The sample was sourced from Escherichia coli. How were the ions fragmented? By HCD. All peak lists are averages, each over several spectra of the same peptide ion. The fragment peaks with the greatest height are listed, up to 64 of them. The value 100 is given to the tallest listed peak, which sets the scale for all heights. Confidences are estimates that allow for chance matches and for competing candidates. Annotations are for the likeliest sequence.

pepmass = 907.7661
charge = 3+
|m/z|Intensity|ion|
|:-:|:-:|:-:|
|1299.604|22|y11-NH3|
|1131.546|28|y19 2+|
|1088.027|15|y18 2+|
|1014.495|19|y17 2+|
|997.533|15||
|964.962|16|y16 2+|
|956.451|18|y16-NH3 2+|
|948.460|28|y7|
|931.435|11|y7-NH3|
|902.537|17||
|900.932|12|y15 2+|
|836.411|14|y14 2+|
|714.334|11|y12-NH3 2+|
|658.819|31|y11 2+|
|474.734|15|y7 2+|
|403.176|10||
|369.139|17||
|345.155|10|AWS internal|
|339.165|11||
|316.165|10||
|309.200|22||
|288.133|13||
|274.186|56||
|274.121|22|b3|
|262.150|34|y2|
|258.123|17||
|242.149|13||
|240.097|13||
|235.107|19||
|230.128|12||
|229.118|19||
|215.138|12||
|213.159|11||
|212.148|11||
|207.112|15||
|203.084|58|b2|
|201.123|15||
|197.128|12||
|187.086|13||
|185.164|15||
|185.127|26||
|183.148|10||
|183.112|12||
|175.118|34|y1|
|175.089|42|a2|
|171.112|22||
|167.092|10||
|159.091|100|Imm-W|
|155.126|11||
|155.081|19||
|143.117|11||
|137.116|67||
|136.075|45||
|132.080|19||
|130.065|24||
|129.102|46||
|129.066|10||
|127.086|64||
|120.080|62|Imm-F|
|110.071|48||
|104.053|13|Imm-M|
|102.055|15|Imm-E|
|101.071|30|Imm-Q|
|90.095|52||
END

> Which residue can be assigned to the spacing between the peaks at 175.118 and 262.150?
Delta = 87.032; match: serine (S) (residue mass 87.032).

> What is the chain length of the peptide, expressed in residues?
The peptide has 23 residues.

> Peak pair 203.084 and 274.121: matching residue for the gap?
A gap of 71.037 fits alanine (A), residue mass 71.037.

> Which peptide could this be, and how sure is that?
AMAWSFVQEQVQPGVDNTWRESR
Match probability: 0.99

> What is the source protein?
Protein TraG (traG, P33790), residues 792 to 814.